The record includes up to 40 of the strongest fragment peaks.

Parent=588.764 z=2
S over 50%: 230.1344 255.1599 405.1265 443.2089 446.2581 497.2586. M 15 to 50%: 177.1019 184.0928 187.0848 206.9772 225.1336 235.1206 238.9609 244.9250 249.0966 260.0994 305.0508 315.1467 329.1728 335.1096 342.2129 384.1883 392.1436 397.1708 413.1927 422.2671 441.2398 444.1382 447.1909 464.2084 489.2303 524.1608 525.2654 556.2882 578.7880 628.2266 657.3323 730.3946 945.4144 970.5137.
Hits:
  AWGQLTSSDDP - medium, 65%
  none of these - very low, 35%
Precursor neutral mass: 1175.513 Da
Assigned peaks:
b3: 315.1467
b4: 443.2089
b5: 556.2882
b6: 657.3323

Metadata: The sample analysed here came from Mus musculus. Digested with trypsin. MS/MS acquired on impact II.